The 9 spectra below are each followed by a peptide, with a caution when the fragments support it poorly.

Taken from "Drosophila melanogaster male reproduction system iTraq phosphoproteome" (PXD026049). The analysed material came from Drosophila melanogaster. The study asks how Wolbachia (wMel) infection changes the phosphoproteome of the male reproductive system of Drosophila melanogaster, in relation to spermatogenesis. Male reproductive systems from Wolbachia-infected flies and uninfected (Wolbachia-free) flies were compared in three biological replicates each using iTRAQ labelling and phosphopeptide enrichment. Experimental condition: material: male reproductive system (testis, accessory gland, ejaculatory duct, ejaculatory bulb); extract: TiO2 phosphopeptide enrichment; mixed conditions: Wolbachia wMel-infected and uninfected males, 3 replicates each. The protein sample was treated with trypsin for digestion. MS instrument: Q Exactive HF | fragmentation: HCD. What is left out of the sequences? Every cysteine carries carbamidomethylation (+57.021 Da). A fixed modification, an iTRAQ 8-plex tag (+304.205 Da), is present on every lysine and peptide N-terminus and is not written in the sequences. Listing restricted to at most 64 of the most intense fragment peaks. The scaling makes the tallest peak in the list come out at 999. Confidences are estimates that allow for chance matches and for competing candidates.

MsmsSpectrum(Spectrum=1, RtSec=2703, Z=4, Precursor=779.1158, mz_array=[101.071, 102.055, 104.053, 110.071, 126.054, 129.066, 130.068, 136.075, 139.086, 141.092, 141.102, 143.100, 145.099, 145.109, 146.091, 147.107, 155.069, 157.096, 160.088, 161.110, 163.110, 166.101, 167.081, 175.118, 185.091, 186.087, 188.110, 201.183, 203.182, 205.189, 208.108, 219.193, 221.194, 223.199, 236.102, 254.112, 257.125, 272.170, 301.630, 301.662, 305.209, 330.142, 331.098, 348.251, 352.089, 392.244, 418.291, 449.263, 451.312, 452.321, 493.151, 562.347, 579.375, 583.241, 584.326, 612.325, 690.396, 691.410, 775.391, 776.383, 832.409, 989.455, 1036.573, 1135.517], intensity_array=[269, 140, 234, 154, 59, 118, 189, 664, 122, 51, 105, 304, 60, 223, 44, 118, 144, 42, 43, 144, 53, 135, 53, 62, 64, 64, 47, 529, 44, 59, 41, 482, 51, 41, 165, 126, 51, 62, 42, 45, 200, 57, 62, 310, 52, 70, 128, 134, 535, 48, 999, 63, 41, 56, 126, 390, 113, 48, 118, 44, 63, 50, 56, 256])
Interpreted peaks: 101.071 Q immonium | 102.055 E immonium | 104.053 M immonium | 136.075 Y immonium | 330.142 int SGGQ | 352.089 int PSS(+79.97) | 392.244 b1 | 449.263 b2 | 451.312 y1 | 562.347 y2-NH3 | 579.375 y2 | 584.326 a3 | 612.325 b3 | 690.396 y3-NH3 | 775.391 b4 | 832.409 b5 | 1036.573 y7 | 1135.517 b8
Proposed peptide: SGYYGSSEMPSS(+79.97)PSYLSGGQQQK - 45%; else SGYYGSSEMPSSPSY(+79.97)LSGGQQQK - 15%; else SGYYGSSEMPS(+79.97)SPSYLSGGQQQK - 10%; else SGYYGSSEMPSSPS(+79.97)YLSGGQQQK - 10%
Localization is not certain.
From protein: Rhea, isoform B (rhea, Q9VSL8)

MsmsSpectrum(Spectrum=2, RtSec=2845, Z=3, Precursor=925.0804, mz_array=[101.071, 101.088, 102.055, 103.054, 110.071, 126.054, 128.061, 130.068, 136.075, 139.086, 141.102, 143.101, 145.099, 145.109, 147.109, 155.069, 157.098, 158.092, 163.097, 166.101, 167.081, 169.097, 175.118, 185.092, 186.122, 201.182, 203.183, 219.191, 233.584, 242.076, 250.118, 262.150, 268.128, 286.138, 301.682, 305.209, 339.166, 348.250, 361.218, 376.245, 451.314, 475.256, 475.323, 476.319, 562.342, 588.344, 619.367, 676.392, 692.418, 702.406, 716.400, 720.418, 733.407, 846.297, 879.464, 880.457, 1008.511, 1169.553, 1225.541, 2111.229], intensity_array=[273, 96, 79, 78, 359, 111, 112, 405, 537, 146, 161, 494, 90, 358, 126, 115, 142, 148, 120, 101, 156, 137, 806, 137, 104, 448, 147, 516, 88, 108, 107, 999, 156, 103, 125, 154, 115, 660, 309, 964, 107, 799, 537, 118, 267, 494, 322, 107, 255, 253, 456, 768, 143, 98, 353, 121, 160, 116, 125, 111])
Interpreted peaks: 101.071 Q immonium | 102.055 E immonium | 136.075 Y immonium | 158.092 y1-NH3 | 175.118 y1 | 262.150 y2 | 305.209 whole tag | 348.250 a1 | 361.218 y3 | 376.245 b1 | 475.256 y4 | 475.323 b2 | 562.342 b3 | 588.344 y5 | 619.367 b4 | 692.418 a5 | 702.406 b5-H2O | 716.400 y6 | 720.418 b5 | 879.464 y7 | 1008.511 y8 | 1225.541 y10
Proposed peptide: AVSGTPS(+79.97)TFNSDGCEYQINVSR - 60%; else AVSGTPST(+79.97)FNSDGCEYQINVSR - 30%; else AVSGTPSTFNS(+79.97)DGCEYQINVSR - 5%
Localization is not certain.
From protein: Protein hemingway (hmw, Q9VE87)

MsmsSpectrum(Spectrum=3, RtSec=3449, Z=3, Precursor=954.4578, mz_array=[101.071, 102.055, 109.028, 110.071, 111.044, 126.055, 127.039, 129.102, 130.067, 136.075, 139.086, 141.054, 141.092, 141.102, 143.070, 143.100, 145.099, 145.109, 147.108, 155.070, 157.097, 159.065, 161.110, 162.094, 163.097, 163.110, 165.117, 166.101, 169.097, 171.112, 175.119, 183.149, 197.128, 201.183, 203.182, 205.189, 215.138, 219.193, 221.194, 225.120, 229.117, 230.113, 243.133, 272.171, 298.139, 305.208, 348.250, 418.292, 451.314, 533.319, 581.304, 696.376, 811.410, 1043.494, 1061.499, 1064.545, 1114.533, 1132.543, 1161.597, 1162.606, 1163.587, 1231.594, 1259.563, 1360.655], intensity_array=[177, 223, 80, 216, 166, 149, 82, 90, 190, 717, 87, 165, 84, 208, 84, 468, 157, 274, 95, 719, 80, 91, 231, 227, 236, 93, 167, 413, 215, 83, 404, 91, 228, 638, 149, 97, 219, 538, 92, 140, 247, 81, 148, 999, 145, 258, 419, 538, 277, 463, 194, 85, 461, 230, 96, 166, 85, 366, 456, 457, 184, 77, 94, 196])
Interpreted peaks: 101.071 Q immonium | 102.055 E immonium | 136.075 Y immonium | 175.119 y1 | 272.171 y2 | 298.139 int PAE | 305.208 whole tag | 418.292 b1 | 533.319 b2 | 581.304 y11-H3PO4 2+ | 696.376 b3 | 811.410 b4 | 1043.494 b6-H2O | 1061.499 b6 | 1064.545 y10-H3PO4 | 1114.533 b7-H2O | 1132.543 b7 | 1161.597 y11-H3PO4 | 1162.606 y11-H3PO4 iso1 | 1231.594 b8 | 1259.563 y11 | 1360.655 b9
Proposed peptide: LDYDYSAVEIEPPAEQLANS(+79.97)PR - 99%
PTMs: phosphorylation on S20
Chemical formula: C116[13C]7H190N30[15N]O45P
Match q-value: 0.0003

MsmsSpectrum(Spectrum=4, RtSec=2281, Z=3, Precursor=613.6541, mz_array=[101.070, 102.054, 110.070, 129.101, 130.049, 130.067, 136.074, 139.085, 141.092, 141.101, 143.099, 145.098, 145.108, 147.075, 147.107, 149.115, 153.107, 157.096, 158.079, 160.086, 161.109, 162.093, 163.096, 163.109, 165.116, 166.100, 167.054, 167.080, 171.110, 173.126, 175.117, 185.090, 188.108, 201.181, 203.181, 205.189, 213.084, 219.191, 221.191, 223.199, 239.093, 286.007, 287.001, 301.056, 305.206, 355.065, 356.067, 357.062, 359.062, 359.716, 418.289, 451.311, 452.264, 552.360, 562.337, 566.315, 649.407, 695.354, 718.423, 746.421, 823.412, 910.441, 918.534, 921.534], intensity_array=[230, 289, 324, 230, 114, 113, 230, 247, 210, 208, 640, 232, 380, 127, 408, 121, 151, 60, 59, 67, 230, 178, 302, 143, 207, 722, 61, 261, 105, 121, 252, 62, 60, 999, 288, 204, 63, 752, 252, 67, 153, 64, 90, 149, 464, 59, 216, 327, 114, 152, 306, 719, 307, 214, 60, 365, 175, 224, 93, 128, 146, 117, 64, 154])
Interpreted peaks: 101.070 Q immonium | 102.054 E immonium | 305.206 whole tag | 359.716 y4-H3PO4 2+ | 451.311 y1 | 552.360 y2 | 566.315 b2 | 649.407 y3 | 695.354 b3 | 718.423 y4-H3PO4 | 823.412 b4 | 910.441 b5 | 918.534 y6-H3PO4
Proposed peptide: FNEQSLS(+79.97)PTK - 90%
PTMs: phosphorylation on S7
Chemical formula: C64[13C]14H128N19[15N]2O27P
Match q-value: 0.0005
From protein: non-specific serine/threonine protein kinase (sti, M9PI41)

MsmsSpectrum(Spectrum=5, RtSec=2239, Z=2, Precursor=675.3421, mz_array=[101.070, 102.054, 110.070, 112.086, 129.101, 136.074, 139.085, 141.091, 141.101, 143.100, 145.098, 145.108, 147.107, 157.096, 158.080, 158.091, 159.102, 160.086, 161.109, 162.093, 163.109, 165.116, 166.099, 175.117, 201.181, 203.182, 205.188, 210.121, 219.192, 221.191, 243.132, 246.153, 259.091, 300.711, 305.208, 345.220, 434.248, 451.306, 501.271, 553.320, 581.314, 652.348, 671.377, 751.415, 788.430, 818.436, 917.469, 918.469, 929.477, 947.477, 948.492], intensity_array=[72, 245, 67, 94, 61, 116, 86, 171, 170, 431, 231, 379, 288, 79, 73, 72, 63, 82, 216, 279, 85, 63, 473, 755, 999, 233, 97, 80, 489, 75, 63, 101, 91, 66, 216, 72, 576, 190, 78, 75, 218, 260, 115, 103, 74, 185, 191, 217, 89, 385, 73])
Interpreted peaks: 102.054 E immonium | 112.086 R-NH3 immonium | 158.091 y1-NH3 | 175.117 y1 | 246.153 y2 | 305.208 whole tag | 345.220 y3 | 434.248 b1 | 501.271 y5-H3PO4 | 553.320 a2 | 581.314 b2 | 652.348 b3 | 671.377 y7-H3PO4 | 751.415 b4 | 818.436 y8-H3PO4
Proposed peptide: EFAVS(+79.97)SVAR - 55%; else EFAVSS(+79.97)VAR - 45%
Localization is not certain.

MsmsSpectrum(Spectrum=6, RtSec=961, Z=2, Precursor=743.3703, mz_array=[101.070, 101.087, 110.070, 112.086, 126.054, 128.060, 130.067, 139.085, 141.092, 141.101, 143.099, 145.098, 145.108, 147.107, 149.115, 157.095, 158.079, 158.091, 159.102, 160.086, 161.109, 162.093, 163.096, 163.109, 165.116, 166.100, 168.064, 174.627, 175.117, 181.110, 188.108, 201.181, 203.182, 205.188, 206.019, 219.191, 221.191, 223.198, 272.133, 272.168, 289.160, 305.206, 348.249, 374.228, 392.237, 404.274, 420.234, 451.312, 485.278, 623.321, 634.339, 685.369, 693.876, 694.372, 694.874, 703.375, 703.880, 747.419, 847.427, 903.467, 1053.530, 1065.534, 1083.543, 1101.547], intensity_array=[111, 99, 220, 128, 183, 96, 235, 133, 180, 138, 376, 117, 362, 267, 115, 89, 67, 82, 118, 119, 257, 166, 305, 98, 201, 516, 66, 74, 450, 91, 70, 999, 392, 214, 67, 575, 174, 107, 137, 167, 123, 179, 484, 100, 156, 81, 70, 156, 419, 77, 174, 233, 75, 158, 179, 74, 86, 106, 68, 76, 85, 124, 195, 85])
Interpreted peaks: 101.070 Q immonium | 112.086 R-NH3 immonium | 158.091 y1-NH3 | 175.117 y1 | 272.133 y2-NH3 | 289.160 y2 | 392.237 b1 | 485.278 y4 | 634.339 b3 | 694.372 precursor-H3PO4 2+ | 694.874 precursor-H3PO4 2+ iso1 | 747.419 b4 | 903.467 b6-H3PO4
Proposed peptide: SNQLSS(+79.97)PVNR - 80%; else SNQLS(+79.97)SPVNR - 20%
Localization is not certain.
From protein: DNA polymerase theta (PolQ, O18475)

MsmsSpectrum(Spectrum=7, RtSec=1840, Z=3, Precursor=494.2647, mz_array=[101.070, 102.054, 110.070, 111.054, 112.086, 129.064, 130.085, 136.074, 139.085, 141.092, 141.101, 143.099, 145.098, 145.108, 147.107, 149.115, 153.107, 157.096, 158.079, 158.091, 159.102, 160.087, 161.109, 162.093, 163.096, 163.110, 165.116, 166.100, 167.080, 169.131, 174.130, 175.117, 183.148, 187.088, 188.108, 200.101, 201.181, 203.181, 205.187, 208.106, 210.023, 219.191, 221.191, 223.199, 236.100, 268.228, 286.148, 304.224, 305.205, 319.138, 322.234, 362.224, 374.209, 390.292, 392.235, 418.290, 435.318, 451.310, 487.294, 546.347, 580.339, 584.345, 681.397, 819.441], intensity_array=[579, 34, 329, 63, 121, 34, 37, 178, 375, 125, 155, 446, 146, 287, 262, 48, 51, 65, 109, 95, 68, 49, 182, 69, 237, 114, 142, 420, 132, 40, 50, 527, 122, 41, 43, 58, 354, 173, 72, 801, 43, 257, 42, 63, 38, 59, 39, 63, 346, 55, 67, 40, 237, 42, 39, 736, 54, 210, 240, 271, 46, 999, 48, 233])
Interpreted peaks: 101.070 Q immonium | 112.086 R-NH3 immonium | 158.091 y1-NH3 | 175.117 y1 | 286.148 y2-NH3 | 374.209 y3 | 390.292 a1 | 418.290 b1 | 487.294 y4 | 546.347 b2 | 584.345 y5 | 681.397 y6
Proposed peptide: LQSS(+79.97)PPIAQR - 75%; else LQS(+79.97)SPPIAQR - 25%
Localization is not certain.
From protein: BcDNA.LD26050 (wde, Q7KMH9)

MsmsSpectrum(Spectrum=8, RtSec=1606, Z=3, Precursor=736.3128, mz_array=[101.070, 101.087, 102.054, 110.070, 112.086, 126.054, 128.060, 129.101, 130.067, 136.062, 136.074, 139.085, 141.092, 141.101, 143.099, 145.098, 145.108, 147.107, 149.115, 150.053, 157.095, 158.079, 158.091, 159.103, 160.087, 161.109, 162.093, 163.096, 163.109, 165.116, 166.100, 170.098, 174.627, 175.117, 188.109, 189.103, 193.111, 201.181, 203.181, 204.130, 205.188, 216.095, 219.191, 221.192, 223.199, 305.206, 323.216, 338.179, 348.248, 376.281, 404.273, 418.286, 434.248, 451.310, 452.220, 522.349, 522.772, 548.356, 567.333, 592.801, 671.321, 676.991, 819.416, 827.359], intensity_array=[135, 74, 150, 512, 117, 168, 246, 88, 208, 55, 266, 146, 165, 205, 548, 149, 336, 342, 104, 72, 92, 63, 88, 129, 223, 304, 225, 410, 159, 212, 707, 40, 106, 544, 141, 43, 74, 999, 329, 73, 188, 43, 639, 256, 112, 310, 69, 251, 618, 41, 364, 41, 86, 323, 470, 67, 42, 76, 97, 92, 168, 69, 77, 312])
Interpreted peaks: 110.070 H immonium | 112.086 R-NH3 immonium | 136.074 Y immonium | 158.091 y1-NH3 | 175.117 y1 | 338.179 y2 | 376.281 a1 | 404.273 b1 | 452.220 y3 | 522.772 b6-H3PO4 2+ | 567.333 b2 | 819.416 b4 | 827.359 y6
Proposed peptide: VYHDRS(+79.97)AS(+79.97)PYDNYR - 98%
PTMs: phosphorylation on S6 and phosphorylation on S8
Chemical formula: C83[13C]7H133N26[15N]O34P2
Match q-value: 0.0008
From protein: Transformer-2 sex-determining protein (tra2, P19018)

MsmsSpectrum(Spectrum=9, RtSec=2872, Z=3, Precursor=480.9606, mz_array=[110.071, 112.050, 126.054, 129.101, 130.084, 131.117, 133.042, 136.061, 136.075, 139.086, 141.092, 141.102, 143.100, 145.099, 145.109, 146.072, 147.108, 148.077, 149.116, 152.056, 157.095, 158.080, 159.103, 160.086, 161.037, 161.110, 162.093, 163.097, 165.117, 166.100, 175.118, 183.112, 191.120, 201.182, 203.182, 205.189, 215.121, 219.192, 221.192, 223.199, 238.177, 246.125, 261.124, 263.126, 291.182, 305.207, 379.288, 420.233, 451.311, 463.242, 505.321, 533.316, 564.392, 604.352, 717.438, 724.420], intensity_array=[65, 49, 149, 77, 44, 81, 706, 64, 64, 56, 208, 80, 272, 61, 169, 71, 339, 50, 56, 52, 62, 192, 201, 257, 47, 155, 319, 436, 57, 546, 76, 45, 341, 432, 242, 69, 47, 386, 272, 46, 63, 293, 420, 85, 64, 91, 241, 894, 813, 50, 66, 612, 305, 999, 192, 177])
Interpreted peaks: 133.042 C(cam) immonium | 305.207 whole tag | 420.233 b1 | 451.311 y1 | 505.321 a2 | 533.316 b2 | 564.392 y2 | 604.352 b3 | 717.438 b4 | 724.420 y3
Proposed peptide: DLAICIK - 98%
PTMs: only the fixed ones
Chemical formula: C50[13C]14H113N15[15N]2O17S
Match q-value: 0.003